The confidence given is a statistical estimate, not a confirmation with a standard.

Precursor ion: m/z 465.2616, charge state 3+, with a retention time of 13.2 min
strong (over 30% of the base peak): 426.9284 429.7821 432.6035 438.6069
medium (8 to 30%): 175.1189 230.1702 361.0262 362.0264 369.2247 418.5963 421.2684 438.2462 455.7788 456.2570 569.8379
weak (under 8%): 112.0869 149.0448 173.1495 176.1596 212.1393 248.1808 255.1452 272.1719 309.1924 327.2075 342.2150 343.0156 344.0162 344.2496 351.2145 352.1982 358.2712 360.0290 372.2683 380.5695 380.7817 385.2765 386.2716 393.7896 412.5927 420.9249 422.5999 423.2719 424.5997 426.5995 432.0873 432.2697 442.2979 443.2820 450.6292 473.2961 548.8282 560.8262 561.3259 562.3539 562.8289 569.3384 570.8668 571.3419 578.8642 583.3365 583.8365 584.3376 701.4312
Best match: (+229.16)-RK(+229.16)DS(+79.97)PPR [very high]
Modified residues: a TMT 6/10/11-plex tag on the N-terminus, a TMT 6/10/11-plex tag on K2 and phosphorylation on S4; Explained intensity: 41%; Bonds covered: 6 of 6; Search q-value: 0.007; Protein: E3 ubiquitin-protein ligase RBBP6 (Rbbp6, P97868); Measured neutral mass: 1392.763 Da; Order not shown by the fragments: none
Explained peaks: 112.0869 is immonium R-NH3, 175.1189 is y1, 230.1702 is cleaved tag, 255.1452 is y2-NH3, 272.1719 is y2, 351.2145 is y3-H2O, 352.1982 is y3-NH3, 369.2247 is y3, 372.2683 is b2^2, 386.2716 is b1, 421.2684 is b3-NH3^2, 429.7821 is b3^2, 432.6035 is parent-H3PO4^3, 438.2462 is y4-H3PO4

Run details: The sample was prepared from Mus musculus. Conditions of this sample: strain: C57BL/6J; material: quadriceps muscle; extract: TiO2 phosphopeptide enrichment (acetyl-lysine flow-through); sex: male; mixed groups: young, aged, aged + Corylin, pooled reference. Proteins were cut into peptides with trypsin. For these measurements the instrument was Orbitrap Fusion Lumos.